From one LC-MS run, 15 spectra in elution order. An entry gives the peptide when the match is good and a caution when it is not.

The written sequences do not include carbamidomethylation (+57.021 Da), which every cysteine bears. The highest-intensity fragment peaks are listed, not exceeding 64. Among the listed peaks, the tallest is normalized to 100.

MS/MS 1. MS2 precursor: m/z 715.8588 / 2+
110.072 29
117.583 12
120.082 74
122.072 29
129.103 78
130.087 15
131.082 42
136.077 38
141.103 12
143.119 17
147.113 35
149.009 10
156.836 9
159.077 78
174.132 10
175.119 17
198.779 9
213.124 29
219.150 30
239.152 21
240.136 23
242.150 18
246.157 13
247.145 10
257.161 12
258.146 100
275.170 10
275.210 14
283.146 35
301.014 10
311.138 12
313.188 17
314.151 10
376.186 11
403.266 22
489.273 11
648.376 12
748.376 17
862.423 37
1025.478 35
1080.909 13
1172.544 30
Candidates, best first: {"SAVFYNSEEQKK as its M+1 isotope": "very strong"}
Share of listed intensity explained: 69%
Stretches of unproven order: S1-A2, S7-E9
Fragment matches: 120.08 = imm(F) | 129.10 = y1-H2O | 130.09 = y1-NH3 | 131.08 = a2 | 136.08 = imm(Y) | 147.11 = y1 | 159.08 = b2 | 219.15 = int(VF-CO) | 240.14 = b3-H2O | 247.15 = int(VF) | 257.16 = int(QK) | 258.15 = b3 | 275.21 = y2 | 283.15 = int(FY-CO) | 311.14 = int(FY) | 403.27 = y3 | 748.38 = y6 | 862.42 = y7 | 1025.48 = y8 | 1172.54 = y9

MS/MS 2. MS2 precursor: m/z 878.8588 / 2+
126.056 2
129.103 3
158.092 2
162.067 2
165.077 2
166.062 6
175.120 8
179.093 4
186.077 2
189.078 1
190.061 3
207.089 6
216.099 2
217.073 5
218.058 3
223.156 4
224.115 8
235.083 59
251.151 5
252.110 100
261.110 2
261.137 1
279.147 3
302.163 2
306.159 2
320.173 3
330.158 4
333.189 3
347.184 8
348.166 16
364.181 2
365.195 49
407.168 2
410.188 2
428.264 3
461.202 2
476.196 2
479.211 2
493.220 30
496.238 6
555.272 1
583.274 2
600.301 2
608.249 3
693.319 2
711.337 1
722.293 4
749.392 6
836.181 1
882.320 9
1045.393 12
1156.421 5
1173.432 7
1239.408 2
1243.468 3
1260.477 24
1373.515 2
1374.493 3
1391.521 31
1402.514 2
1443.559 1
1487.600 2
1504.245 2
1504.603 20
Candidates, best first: {"NHLMSQYCNDCGTR as its M+1 isotope": "very strong"}
Share of listed intensity explained: 82%
Source protein: Putative septation protein SpoVG (spoVG, Q1PZC8)
Stretches of unproven order: N1-H2, G12-T13
Fragment matches: 158.09 = y1-NH3 | 175.12 = y1 | 216.10 = int(SQ) | 218.06 = int(CG) | 223.16 = int(HL-CO) | 224.12 = a2 | 235.08 = b2-NH3 | 251.15 = int(HL) | 252.11 = b2 | 333.19 = y3 | 347.18 = b3-H2O | 348.17 = b3-NH3 | 365.20 = b3 | 476.20 = y4-NH3 | 479.21 = b4-NH3 | 493.22 = y4 | 496.24 = b4 | 555.27 = a5 | 583.27 = b5 | 608.25 = y5 | 693.32 = b6-H2O | 722.29 = y6 | 882.32 = y7 | 1045.39 = y8 | 1156.42 = y9-NH3 | 1260.48 = y10 | 1373.52 = y11-H2O | 1374.49 = y11-NH3 | 1391.52 = y11 | 1504.60 = y12

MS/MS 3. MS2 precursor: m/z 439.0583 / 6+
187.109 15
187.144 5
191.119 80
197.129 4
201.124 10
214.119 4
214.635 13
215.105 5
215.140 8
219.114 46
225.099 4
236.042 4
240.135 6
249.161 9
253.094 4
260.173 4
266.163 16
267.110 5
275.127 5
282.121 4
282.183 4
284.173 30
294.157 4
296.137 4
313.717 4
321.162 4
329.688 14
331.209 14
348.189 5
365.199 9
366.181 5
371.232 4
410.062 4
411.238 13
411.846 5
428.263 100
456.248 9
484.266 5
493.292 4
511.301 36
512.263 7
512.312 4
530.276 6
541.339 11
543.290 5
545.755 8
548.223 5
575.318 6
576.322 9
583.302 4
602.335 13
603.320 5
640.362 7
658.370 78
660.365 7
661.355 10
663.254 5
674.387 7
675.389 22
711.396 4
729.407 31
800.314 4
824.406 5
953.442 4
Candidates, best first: {"LKELGITAGSHSAHHHESGHDPAAR[Methyl]": "weak"}
Fragment matches: 214.64 = y4^2+ | 240.14 = int(PAA) | 260.17 = y2 | 282.12 = int(GSH) | 296.14 = int(HSA) | 331.21 = y3 | 371.23 = b3 | 411.24 = y4-NH3 | 428.26 = y4 | 541.34 = b5 | 543.29 = y5 | 545.76 = y10^2+ | 824.41 = y8 | 953.44 = y9

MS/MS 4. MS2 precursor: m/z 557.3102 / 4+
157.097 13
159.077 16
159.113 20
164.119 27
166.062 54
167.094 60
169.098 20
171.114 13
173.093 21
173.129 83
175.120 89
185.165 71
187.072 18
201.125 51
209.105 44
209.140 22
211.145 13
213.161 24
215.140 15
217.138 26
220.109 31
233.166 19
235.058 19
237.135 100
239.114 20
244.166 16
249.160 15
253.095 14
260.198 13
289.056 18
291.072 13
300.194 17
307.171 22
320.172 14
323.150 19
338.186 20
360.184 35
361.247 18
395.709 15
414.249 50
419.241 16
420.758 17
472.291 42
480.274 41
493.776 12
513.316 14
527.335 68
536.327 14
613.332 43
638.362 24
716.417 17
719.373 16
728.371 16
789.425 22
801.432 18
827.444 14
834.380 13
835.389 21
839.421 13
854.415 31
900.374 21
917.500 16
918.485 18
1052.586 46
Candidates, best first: {"VHTVVISTQHAPDVKHDTIK as its M+1 isotope": "strong"}
Share of listed intensity explained: 20%
Stretches of unproven order: V1-H2, I6-T8, Q9-A11, P12-D13, V14-K15, H16-D17, I19-K20
Fragment matches: 209.14 = a2 | 237.14 = b2 | 260.20 = y2 | 307.17 = y5^2+ | 320.17 = b3-H2O | 338.19 = b3 | 361.25 = y3 | 419.24 = b8^2+ | 420.76 = y7^2+ | 536.33 = b5 | 613.33 = y5 | 1052.59 = y9

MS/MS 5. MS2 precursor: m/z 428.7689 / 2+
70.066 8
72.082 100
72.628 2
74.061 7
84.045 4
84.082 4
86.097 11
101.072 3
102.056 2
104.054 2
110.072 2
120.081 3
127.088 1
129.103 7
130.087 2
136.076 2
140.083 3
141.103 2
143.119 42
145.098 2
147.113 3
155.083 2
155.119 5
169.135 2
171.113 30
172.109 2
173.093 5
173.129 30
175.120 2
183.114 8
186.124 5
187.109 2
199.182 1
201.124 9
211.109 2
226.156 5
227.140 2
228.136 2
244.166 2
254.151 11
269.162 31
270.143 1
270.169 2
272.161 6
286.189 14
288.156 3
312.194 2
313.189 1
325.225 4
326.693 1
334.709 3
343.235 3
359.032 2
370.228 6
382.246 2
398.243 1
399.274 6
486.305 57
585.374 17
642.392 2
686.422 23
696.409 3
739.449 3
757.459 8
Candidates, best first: {"VATVSLPR[Methyl]": "strong"}
Error: +6.3 ppm
Share of listed intensity explained: 83%
Source protein: Trypsin (P00761)
Stretches of unproven order: P7-R8
Fragment matches: 70.07 = imm(P) | 72.08 = imm(V) | 74.06 = imm(T) | 86.10 = imm(L/I) | 143.12 = a2 | 145.10 = int(AT-CO) | 155.08 = int(AT-H2O) | 171.11 = b2 | 172.11 = y1-NH3 | 173.09 = int(AT) | 173.13 = int(TV-CO) | 183.11 = int(TV-H2O) | 187.11 = int(VS) | 201.12 = int(TV) | 244.17 = a3 | 254.15 = b3-H2O | 269.16 = y2-NH3 | 272.16 = b3 | 286.19 = y2 | 288.16 = int(TVS) | 334.71 = y6-H2O^2+ | 370.23 = y7-H2O^2+ | 382.25 = y3-NH3 | 399.27 = y3 | 486.31 = y4 | 585.37 = y5 | 686.42 = y6 | 739.45 = y7-H2O | 757.46 = y7

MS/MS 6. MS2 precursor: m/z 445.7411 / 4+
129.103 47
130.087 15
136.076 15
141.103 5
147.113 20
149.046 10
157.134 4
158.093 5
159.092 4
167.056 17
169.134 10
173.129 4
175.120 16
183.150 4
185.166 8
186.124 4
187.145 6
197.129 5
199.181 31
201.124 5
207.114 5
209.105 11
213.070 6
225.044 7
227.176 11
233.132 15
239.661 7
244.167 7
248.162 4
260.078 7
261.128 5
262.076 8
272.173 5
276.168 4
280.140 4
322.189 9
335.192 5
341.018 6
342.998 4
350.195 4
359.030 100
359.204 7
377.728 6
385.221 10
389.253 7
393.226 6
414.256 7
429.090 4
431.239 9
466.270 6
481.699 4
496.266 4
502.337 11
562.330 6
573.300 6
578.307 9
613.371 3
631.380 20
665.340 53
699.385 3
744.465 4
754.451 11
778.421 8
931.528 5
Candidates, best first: {"IAHALQNAFNHGGISTK as its M+1 isotope": "strong"}
Share of listed intensity explained: 17%
Source protein: Putative nitric oxide detoxifying norVW flavorubredoxin (norVW, Q1Q1M6)
Stretches of unproven order: I1-H3, L5-N10, H11-I14
Fragment matches: 129.10 = y1-H2O | 130.09 = y1-NH3 | 147.11 = y1 | 157.13 = a2 | 248.16 = y2 | 322.19 = b3 | 335.19 = y3 | 350.20 = y7^2+ | 393.23 = b4 | 699.39 = y7

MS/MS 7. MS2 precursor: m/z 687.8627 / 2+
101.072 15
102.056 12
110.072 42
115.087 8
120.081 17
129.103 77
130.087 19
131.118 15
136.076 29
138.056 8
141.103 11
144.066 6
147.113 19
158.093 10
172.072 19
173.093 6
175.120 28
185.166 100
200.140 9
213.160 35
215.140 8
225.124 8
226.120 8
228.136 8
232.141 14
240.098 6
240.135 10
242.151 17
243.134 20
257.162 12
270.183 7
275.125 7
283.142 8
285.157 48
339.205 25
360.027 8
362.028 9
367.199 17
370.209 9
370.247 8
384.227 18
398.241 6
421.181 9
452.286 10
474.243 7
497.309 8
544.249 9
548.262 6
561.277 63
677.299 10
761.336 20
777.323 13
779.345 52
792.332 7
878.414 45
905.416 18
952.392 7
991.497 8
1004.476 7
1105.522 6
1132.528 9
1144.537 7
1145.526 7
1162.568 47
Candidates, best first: {"VIGNLVW[Dioxidation]SNQGR": "strong"}
Error: +4.1 ppm
Share of listed intensity explained: 52%
Stretches of unproven order: V1-I2, N9-Q10
Fragment matches: 101.07 = imm(Q) | 158.09 = y1-NH3 | 172.07 = int(GN) | 175.12 = y1 | 185.17 = a2 | 200.14 = int(NL-CO) | 213.16 = b2 | 228.14 = int(NL) | 232.14 = y2 | 270.18 = b3 | 285.16 = int(IGN) | 367.20 = b4-NH3 | 384.23 = b4 | 398.24 = int(IGNL) | 474.24 = y4 | 497.31 = b5 | 544.25 = y5-NH3 | 561.28 = y5 | 761.34 = y6-H2O | 779.35 = y6 | 878.41 = y7 | 991.50 = y8 | 1145.53 = y10-NH3 | 1162.57 = y10

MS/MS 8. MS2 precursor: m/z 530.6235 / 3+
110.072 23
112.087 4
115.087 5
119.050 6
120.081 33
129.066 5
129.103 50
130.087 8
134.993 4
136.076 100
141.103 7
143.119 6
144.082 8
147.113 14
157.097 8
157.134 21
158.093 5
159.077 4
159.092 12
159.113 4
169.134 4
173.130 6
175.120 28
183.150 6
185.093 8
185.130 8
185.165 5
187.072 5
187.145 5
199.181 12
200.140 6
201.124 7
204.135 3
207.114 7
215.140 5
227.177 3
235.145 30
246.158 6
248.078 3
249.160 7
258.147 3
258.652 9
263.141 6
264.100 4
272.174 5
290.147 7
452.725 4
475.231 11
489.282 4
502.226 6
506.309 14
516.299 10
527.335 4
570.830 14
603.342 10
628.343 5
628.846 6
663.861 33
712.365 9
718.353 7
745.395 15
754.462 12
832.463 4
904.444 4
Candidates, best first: {"VYADETRPLLQGAR as its M+1 isotope": "very strong"}
Share of listed intensity explained: 41%
Stretches of unproven order: T6-R7, P8-G12
Fragment matches: 112.09 = imm(R-NH3) | 136.08 = imm(Y) | 158.09 = y1-NH3 | 175.12 = y1 | 235.15 = a2 | 246.16 = y2 | 263.14 = b2 | 502.23 = int(DETR) | 506.31 = y9^2+ | 570.83 = y10^2+ | 628.34 = y11^2+ | 628.85 = y11^2+ 13C | 663.86 = y12^2+ | 745.40 = y13^2+ | 754.46 = y7

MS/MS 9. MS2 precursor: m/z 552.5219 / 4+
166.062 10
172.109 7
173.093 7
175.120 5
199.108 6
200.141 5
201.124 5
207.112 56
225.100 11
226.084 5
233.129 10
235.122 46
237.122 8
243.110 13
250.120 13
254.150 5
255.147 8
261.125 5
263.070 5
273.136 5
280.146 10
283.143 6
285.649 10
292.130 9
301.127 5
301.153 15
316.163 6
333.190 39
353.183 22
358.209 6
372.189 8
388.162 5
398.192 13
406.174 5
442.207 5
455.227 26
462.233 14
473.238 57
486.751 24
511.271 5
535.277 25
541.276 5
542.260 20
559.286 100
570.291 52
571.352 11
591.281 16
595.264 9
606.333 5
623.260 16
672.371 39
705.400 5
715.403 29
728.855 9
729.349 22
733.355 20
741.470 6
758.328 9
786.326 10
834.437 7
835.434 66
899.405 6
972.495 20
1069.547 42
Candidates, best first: {"TAKGDPYQNYPHYIPEGSR[Methyl]": "moderate"}
Fragment matches: 172.11 = y1-NH3 | 173.09 = b2 | 200.14 = int(AK) | 233.13 = int(PY-CO) | 235.12 = int(PH) | 237.12 = b5^2+ | 243.11 = int(QN) | 261.13 = int(PY) | 280.15 = y5^2+ | 285.65 = b6^2+ | 292.13 = int(YQ) | 301.15 = int(KGD) | 316.16 = y3-NH3 | 333.19 = y3 | 358.21 = b4 | 372.19 = int(AKGD) | 406.17 = int(YQN) | 455.23 = b5-H2O | 462.23 = y4 | 473.24 = b5 | 486.75 = y8^2+ | 511.27 = int(PHYI) | 535.28 = y9^2+ | 541.28 = y5-H2O | 542.26 = y5-NH3 | 559.29 = y5 | 570.29 = b6 | 672.37 = y6 | 728.86 = y12-H2O^2+ | 729.35 = y12-NH3^2+ | 733.36 = b7 | 835.43 = y7 | 972.50 = y8 | 1069.55 = y9

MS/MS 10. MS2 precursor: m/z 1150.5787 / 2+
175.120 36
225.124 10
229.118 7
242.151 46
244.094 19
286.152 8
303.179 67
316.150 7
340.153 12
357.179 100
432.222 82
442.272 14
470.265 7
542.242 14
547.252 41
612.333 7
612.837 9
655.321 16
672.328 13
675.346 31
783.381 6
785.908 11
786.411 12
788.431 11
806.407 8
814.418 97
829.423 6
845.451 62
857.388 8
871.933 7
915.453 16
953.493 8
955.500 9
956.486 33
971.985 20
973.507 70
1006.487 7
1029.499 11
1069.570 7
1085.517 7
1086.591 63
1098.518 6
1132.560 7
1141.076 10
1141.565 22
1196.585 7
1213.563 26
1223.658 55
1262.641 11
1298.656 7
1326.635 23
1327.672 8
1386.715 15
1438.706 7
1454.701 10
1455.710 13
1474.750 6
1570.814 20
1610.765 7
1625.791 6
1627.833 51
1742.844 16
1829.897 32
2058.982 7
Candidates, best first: {"LQDISDGPSYHIQGLKDEQR as its M+1 isotope": "very strong"}
Share of listed intensity explained: 90%
Source protein: Nitrite oxidoreductase subunit A (narG, Q1PZD8)
Stretches of unproven order: L1-Q2, P8-S9
Fragment matches: 175.12 = y1 | 225.12 = b2-NH3 | 229.12 = int(DI) | 242.15 = b2 | 244.09 = int(QD) | 286.15 = y2-NH3 | 303.18 = y2 | 316.15 = int(DIS) | 340.15 = b3-NH3 | 357.18 = b3 | 432.22 = y3 | 442.27 = a4 | 470.27 = b4 | 547.25 = y4 | 612.33 = y10^2+ | 612.84 = y10^2+ 13C | 655.32 = b12-NH3^2+ | 672.33 = b6 | 675.35 = y5 | 785.91 = y13^2+ | 786.41 = y13^2+ 13C | 788.43 = y6 | 814.42 = y14^2+ | 845.45 = y7 | 871.93 = y15^2+ | 915.45 = y16^2+ | 955.50 = y8-H2O | 956.49 = y8-NH3 | 971.99 = y17^2+ | 973.51 = y8 | 1029.50 = y18^2+ | 1069.57 = y9-NH3 | 1086.59 = y9 | 1141.08 = precursor-H2O^2+ | 1141.57 = precursor-NH3^2+ | 1213.56 = b11 | 1223.66 = y10 | 1326.64 = b12 | 1386.72 = y11 | 1454.70 = b13 | 1455.71 = b13 13C | 1570.81 = y13 | 1627.83 = y14 | 1742.84 = y15 | 1829.90 = y16

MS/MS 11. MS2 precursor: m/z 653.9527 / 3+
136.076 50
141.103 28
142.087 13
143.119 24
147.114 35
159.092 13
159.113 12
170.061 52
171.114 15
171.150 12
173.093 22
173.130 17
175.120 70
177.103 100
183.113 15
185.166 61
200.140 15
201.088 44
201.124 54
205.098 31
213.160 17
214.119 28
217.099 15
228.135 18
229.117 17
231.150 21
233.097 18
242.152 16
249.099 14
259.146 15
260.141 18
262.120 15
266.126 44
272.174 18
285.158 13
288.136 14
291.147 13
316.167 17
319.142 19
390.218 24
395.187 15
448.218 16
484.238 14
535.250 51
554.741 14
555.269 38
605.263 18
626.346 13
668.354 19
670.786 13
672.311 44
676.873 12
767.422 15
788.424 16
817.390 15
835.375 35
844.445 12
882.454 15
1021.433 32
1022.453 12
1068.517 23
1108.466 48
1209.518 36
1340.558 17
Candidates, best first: {"GFGGVAEMTSGEYHSGTDR as its M+2 isotope": "very strong"}
Share of listed intensity explained: 42%
Source protein: 3-deoxy-manno-octulosonate cytidylyltransferase (kdsB, Q1PZX7)
Stretches of unproven order: G1-F2, V5-E7, G11-E12, G16-D18
Fragment matches: 136.08 = imm(Y) | 175.12 = y1 | 177.10 = a2 | 205.10 = b2 | 214.12 = int(GGV) | 228.14 = int(GVA) | 262.12 = b3 | 285.16 = int(GGVA) | 291.15 = a4 | 319.14 = b4 | 448.22 = y4 | 535.25 = y5 | 554.74 = y10^2+ | 605.26 = y11^2+ | 670.79 = y12^2+ | 672.31 = y6 | 835.38 = y7 | 1021.43 = y9 | 1108.47 = y10 | 1209.52 = y11 | 1340.56 = y12

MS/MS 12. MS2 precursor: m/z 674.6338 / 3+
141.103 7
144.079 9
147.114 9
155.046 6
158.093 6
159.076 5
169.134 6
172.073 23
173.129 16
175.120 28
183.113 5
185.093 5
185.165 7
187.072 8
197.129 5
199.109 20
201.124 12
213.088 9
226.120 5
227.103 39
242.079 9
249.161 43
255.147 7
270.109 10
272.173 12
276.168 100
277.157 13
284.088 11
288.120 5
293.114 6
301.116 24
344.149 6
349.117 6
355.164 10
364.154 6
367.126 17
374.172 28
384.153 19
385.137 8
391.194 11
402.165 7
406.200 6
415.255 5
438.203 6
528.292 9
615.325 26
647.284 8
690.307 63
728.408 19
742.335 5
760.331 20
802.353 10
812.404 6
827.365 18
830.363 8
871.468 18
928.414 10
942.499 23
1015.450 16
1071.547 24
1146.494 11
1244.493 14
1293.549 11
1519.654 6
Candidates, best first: {"NGETVPEFMSTHPSDDTR as its M+2 isotope": "very strong"}
Share of listed intensity explained: 62%
Stretches of unproven order: N1-G2, P6-E7, P13-D15
Fragment matches: 144.08 = a2 | 155.05 = b2-NH3 | 158.09 = y1-NH3 | 159.08 = int(GE-CO) | 169.13 = int(VP-CO) | 172.07 = b2 | 173.13 = int(TV-CO) | 175.12 = y1 | 183.11 = int(TV-H2O) | 185.09 = int(PS) | 187.07 = int(GE) | 197.13 = int(VP) | 199.11 = int(PE-CO) | 201.12 = int(TV) | 227.10 = int(PE) | 270.11 = int(GET-H2O) | 276.17 = y2 | 284.09 = b3-NH3 | 288.12 = int(GET) | 301.12 = b3 | 374.17 = y3-NH3 | 384.15 = b4-H2O | 385.14 = b4-NH3 | 391.19 = y3 | 402.17 = b4 | 647.28 = y11^2+ | 690.31 = y6 | 760.33 = y13^2+ | 827.37 = y7 | 928.41 = y8 | 1015.45 = y9 | 1146.49 = y10 | 1293.55 = y11 | 1519.65 = y13

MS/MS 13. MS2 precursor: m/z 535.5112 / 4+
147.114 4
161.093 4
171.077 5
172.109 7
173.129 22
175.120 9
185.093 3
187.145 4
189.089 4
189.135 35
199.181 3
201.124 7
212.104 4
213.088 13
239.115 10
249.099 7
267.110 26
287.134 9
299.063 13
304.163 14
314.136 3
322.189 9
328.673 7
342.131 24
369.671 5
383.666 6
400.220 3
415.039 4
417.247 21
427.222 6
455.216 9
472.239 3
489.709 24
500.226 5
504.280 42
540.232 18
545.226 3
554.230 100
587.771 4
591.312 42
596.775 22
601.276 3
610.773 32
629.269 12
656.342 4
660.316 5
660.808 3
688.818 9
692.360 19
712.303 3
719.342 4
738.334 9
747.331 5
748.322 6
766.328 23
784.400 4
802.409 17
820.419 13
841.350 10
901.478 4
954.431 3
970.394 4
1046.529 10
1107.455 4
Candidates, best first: {"HEGFTGHPDEIVGATSSLDR[Methyl]": "weak", "HEGFTGHPDEIVGATSSLD[Methyl]R": "very weak"}
Positional isomers that this scan does not fully resolve.
Fragment matches, taking the likeliest candidate: 161.09 = int(TS-CO) | 171.08 = int(TS-H2O) | 172.11 = y1-NH3 | 173.13 = int(SL-CO) | 185.09 = int(PD-CO) | 189.09 = int(TS) | 189.14 = y1 | 201.12 = int(SL) | 213.09 = int(PD) | 239.12 = a2 | 249.10 = b2-H2O | 267.11 = b2 | 287.13 = y2-NH3 | 304.16 = y2 | 342.13 = int(PDE) | 383.67 = b7^2+ | 400.22 = y3-NH3 | 417.25 = y3 | 455.22 = int(PDEI) | 489.71 = b9^2+ | 504.28 = y4 | 545.23 = b10-H2O^2+ | 554.23 = b10^2+ | 591.31 = y5 | 601.28 = a6 | 610.77 = b11^2+ | 629.27 = b6 | 688.82 = b13^2+ | 692.36 = y6 | 738.33 = a7 | 748.32 = b7-H2O | 766.33 = b7 | 802.41 = y8-H2O | 820.42 = y8 | 901.48 = y9-H2O | 1107.46 = b10

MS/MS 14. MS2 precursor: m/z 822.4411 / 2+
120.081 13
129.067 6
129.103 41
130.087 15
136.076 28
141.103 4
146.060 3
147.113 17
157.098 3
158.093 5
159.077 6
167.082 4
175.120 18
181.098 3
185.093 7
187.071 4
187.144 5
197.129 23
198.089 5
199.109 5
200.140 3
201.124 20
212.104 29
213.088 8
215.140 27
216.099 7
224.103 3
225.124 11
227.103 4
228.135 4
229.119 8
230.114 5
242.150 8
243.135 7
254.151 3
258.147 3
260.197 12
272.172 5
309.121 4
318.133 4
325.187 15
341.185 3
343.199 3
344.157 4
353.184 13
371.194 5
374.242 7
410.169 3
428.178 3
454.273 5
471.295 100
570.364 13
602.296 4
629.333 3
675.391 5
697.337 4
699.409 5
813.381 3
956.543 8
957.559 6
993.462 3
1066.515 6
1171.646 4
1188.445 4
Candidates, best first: {"EIQTNTGSIEVPNLK as its M+1 isotope": "very strong"}
Share of listed intensity explained: 70%
Source protein: Conserved hypothetical hydroxylamine oxidoreductase protein (hao, Q1Q6I6)
Stretches of unproven order: E1-I2, N5-T6, G7-I9
Fragment matches: 129.10 = y1-H2O | 130.09 = y1-NH3 | 147.11 = y1 | 159.08 = int(TG) | 197.13 = int(VP) | 198.09 = int(TN-H2O) | 200.14 = int(NL-CO) | 201.12 = int(SI) | 212.10 = int(PN) | 215.14 = a2 | 216.10 = int(TN) | 225.12 = b2-H2O | 228.14 = int(NL) | 229.12 = int(EV) | 230.11 = int(QT) | 242.15 = int(IQ) | 243.14 = b2 | 258.15 = int(GSI) | 260.20 = y2 | 325.19 = int(PNL) | 343.20 = a3 | 344.16 = int(QTN) | 353.18 = b3-H2O | 371.19 = b3 | 374.24 = y3 | 454.27 = y4-NH3 | 471.30 = y4 | 570.36 = y5 | 699.41 = y6 | 813.38 = b8-H2O | 956.54 = y9 | 1171.65 = y11

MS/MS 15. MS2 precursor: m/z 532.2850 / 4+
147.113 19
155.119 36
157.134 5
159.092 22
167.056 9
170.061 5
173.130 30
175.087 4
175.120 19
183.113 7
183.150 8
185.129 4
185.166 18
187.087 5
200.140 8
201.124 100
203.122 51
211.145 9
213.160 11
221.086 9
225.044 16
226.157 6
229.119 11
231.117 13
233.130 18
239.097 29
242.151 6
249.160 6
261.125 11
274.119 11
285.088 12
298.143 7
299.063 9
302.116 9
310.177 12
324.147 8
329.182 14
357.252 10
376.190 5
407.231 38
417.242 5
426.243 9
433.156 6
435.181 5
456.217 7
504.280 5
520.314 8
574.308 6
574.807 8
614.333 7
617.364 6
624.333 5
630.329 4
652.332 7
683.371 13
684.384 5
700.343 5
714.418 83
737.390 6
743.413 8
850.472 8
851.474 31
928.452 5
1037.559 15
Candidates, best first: {"KW[Oxidation]ADILPKDDMLYLPYK as its M+1 isotope": "moderate", "KWADILPKDDM[Oxidation]LYLPYK as its M+1 isotope": "very weak"}
Positional isomers that this scan does not fully resolve.
Fragment matches, taking the likeliest candidate: 147.11 = y1 | 159.09 = imm(W) | 310.18 = y2 | 407.23 = y3 | 520.31 = y4 | 630.33 = b5 | 683.37 = y5 | 743.41 = b6

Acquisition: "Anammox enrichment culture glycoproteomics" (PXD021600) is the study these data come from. Organisms in this study: Candidatus Kuenenia stuttgartensis and Candidatus Brocadia sapporoensis. Sample conditions: material: enrichment culture biomass. The proteins had been digested by trypsin. MS2 spectra: HCD, acquired on Q Exactive.